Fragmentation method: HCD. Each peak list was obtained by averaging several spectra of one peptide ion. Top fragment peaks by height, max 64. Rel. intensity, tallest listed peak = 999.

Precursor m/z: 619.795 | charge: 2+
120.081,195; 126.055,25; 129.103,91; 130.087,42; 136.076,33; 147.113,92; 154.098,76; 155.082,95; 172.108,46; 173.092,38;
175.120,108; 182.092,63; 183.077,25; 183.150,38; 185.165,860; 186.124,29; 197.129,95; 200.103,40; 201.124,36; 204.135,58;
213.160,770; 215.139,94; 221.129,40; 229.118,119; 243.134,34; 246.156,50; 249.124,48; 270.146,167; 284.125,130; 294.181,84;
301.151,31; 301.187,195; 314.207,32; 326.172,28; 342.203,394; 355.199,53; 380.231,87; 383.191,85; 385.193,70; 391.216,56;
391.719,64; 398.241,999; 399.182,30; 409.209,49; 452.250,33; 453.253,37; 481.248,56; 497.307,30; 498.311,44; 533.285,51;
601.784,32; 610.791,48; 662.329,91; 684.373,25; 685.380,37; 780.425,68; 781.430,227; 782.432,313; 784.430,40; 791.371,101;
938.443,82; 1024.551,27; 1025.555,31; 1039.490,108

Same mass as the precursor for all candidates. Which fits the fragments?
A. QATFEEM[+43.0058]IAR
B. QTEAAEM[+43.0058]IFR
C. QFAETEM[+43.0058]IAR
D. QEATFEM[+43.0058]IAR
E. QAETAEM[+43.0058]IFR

A
b and y ions matched to peaks: 9 for A, 1 for B, 4 for C, 4 for D and 3 for E.

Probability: 99%
Assigned peaks: 120.081: imm. F | 172.108: a2 | 175.120: y1 | 182.092: b2-H2O | 183.077: b2-NH3 | 200.103: b2 | 246.156: y2 | 284.125: b3-NH3 | 301.151: b3 | 533.285: y4 | 610.791: parent-H2O²⁺ | 662.329: y5 | 791.371: y6 | 938.443: y7 | 1039.490: y8